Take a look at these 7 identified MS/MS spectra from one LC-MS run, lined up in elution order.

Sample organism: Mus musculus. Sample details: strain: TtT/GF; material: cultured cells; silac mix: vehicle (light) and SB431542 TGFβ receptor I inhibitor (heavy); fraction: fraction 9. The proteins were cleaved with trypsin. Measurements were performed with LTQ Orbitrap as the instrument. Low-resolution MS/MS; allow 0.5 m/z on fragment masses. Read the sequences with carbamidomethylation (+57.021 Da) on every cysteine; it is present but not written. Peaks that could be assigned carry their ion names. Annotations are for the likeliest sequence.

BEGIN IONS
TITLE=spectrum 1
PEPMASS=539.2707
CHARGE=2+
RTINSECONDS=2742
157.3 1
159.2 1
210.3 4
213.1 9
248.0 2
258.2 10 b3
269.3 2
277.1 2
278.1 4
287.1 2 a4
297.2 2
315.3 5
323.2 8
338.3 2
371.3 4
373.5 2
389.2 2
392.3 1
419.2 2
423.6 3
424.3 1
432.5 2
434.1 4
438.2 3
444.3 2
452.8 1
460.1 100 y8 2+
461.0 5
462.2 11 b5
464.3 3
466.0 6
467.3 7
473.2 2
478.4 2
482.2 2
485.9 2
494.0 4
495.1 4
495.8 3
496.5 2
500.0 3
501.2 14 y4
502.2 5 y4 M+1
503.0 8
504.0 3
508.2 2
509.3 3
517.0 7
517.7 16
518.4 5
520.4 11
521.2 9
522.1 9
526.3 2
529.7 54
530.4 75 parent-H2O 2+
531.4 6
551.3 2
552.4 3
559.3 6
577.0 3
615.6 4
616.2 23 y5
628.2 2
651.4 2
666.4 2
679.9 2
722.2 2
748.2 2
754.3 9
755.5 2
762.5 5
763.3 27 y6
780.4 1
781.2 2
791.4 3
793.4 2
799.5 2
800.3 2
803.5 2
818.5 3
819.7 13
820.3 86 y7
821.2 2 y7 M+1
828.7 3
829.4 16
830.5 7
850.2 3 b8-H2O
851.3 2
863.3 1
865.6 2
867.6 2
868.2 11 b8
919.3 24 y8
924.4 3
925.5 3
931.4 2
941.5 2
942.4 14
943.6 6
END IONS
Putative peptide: SAVGFDYQGK[Label:13C(6)]
Probability: 0.99
Precursor error: +3.2 ppm | Cleavages seen: 6 of 9 | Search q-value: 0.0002 | Protein match: Src substrate cortactin (Cttn, Q60598) | Protein's organism: Mus musculus | Measured neutral mass: 1076.527 Da

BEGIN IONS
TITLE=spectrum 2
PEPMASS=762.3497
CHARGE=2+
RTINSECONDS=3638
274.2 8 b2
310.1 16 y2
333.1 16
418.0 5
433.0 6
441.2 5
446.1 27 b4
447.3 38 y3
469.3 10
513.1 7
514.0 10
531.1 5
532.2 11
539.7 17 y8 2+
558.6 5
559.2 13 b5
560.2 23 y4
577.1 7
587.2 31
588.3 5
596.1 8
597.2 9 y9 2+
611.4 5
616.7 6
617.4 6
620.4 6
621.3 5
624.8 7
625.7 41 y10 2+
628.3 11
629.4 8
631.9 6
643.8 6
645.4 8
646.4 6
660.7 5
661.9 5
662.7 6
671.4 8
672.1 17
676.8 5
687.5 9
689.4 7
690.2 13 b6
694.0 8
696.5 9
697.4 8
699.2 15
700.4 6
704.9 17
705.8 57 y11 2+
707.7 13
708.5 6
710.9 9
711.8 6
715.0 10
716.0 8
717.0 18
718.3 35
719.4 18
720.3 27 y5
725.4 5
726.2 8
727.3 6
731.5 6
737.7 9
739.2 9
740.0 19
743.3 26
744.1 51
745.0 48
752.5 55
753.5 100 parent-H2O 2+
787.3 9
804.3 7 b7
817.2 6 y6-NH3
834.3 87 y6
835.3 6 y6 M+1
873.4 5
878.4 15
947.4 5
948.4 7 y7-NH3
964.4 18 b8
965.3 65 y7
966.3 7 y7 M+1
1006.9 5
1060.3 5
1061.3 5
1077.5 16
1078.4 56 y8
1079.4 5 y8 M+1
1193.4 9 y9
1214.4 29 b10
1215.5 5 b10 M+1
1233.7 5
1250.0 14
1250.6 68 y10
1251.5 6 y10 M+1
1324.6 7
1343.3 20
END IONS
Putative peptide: LCGDLMNCLHER[Label:13C(6)]
Probability: 0.99
Precursor error: +4.1 ppm | Cleavages seen: 10 of 11 | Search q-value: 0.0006 | Protein match: Protein kinase C and casein kinase substrate in neurons protein 2 (Pacsin2, Q9WVE8) | Protein's organism: Mus musculus | Measured neutral mass: 1522.685 Da

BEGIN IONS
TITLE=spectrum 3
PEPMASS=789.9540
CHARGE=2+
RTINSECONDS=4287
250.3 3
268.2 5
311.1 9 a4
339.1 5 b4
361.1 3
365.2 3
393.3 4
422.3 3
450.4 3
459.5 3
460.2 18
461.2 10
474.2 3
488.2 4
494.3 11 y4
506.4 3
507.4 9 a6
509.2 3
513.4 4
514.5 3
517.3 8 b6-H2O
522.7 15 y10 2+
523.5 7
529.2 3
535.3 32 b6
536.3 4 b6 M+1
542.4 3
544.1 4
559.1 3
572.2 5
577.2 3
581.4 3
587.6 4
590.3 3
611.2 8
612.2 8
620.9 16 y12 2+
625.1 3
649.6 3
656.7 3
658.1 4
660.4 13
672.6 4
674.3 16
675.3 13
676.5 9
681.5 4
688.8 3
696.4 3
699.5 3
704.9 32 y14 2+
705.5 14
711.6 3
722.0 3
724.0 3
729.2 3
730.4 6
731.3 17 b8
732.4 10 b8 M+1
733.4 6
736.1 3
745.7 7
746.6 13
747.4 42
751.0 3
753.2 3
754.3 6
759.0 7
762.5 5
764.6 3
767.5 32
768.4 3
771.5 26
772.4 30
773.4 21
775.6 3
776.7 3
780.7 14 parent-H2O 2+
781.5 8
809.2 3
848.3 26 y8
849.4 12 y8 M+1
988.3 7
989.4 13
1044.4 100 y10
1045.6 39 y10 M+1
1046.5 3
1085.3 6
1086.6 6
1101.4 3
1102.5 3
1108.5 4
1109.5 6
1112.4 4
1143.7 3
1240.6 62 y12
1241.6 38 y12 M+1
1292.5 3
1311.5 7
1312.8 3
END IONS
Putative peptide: LGPAPVPVGPLSPESR[Label:13C(6)]
Probability: 0.99
Precursor error: +3.9 ppm | Cleavages seen: 5 of 15 | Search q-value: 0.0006 | Protein match: ADP-dependent glucokinase (Adpgk, Q8VDL4) | Protein's organism: Mus musculus | Measured neutral mass: 1577.893 Da

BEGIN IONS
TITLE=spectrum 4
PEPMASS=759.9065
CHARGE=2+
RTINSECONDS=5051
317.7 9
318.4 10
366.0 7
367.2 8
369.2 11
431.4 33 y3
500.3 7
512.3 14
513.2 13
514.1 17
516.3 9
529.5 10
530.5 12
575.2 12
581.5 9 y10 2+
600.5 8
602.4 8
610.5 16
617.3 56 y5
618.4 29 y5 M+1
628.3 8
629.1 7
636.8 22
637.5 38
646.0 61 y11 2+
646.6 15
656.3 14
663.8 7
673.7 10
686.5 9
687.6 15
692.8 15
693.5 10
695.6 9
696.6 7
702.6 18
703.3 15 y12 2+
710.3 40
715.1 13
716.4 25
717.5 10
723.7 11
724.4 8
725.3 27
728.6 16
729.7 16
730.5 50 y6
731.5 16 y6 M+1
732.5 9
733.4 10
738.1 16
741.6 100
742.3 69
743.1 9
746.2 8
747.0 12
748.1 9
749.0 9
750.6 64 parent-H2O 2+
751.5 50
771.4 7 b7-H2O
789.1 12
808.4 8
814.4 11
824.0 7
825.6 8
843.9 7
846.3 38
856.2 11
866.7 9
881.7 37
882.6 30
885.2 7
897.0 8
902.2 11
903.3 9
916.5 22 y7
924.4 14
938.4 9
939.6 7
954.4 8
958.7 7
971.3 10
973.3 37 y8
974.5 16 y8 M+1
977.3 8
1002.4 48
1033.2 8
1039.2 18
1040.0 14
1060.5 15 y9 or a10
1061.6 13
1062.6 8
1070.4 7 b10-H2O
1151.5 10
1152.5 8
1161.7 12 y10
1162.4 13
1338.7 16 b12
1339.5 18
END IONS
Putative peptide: LDETSGWLSVLHR[Label:13C(6)]
Probability: 0.99
Precursor error: +3.3 ppm | Cleavages seen: 9 of 12 | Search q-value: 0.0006 | Protein match: Protocadherin 7 (Pcdh7, A0A0A6YY83) | Protein's organism: Mus musculus | Measured neutral mass: 1517.798 Da

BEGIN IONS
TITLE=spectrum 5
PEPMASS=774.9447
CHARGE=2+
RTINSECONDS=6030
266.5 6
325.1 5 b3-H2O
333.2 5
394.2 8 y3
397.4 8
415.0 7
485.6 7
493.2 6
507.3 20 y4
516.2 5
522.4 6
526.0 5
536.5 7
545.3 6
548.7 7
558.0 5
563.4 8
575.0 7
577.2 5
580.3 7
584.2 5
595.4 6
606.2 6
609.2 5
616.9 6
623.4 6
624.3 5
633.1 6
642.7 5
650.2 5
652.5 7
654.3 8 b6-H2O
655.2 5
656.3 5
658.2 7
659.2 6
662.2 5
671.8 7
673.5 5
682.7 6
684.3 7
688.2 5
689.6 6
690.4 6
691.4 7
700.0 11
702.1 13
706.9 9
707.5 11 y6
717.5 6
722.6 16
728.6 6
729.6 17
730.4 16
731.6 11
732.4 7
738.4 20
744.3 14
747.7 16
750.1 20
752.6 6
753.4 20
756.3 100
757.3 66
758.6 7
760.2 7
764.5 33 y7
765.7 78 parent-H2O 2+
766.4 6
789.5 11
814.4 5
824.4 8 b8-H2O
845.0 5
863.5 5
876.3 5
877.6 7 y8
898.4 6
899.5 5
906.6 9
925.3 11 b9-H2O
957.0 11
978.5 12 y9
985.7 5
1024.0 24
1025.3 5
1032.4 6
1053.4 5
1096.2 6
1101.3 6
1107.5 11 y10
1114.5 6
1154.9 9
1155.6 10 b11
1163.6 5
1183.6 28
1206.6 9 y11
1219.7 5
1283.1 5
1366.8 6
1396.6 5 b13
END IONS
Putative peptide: NPMVETLGTVLQLK[Label:13C(6)]
Probability: 0.99
Precursor error: +3.9 ppm | Cleavages seen: 9 of 13 | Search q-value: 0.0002 | Protein match: Tyrosine-protein phosphatase non-receptor type 11 (Ptpn11, P35235) | Protein's organism: Mus musculus | Measured neutral mass: 1547.875 Da

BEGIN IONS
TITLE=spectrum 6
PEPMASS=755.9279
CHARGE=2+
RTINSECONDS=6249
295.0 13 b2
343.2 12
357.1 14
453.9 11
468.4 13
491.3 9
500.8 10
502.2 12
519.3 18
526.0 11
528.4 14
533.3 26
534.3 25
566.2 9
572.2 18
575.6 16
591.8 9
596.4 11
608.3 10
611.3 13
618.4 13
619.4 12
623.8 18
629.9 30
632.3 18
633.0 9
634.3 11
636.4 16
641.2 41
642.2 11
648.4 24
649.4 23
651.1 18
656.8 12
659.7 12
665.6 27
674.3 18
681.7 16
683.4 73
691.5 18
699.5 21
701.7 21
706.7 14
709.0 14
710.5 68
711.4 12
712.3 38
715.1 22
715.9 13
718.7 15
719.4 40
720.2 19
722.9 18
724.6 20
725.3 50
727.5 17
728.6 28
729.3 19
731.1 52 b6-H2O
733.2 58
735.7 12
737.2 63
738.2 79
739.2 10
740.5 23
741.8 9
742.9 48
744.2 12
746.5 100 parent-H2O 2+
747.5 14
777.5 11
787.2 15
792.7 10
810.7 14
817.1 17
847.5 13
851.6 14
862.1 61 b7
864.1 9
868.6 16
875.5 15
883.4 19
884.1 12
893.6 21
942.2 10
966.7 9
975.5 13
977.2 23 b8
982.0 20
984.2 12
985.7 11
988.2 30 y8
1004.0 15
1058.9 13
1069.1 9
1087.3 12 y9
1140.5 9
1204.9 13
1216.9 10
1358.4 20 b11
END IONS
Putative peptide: FFEVILIDPFHK[Label:13C(6)]
Probability: 0.95
Precursor error: +5.6 ppm | Cleavages seen: 6 of 11 | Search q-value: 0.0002 | Protein match: Large ribosomal subunit protein eL15 (Rpl15, Q9CZM2) | Protein's organism: Mus musculus | Measured neutral mass: 1509.841 Da

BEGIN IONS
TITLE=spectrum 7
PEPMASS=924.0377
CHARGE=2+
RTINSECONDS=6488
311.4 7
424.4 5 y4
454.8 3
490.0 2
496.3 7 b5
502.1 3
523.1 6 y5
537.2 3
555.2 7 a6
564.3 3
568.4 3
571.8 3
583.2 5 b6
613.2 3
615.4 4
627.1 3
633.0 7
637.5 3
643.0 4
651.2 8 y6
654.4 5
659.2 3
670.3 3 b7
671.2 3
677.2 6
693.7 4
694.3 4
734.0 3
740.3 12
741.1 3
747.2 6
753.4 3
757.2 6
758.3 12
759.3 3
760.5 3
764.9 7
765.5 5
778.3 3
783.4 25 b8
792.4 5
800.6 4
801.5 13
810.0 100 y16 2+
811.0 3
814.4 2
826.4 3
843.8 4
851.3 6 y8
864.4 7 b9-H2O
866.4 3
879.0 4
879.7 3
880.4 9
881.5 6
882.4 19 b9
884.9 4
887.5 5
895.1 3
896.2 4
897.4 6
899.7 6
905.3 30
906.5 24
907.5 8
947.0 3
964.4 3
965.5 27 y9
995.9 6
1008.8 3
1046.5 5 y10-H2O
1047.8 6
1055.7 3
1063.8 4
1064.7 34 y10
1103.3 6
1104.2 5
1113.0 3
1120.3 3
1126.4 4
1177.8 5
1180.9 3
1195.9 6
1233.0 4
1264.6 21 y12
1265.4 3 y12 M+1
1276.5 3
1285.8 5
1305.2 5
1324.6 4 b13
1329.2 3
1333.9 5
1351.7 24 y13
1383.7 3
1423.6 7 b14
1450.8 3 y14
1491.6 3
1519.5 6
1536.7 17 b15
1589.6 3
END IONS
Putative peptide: VEPAVSSIVNSIQVLASK[Label:13C(6)]
Probability: 0.99
Precursor error: +5.5 ppm | Cleavages seen: 12 of 17 | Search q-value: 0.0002 | Protein match: Ribosome-binding protein 1 (Rrbp1, Q99PL5) | Protein's organism: Mus musculus | Measured neutral mass: 1846.061 Da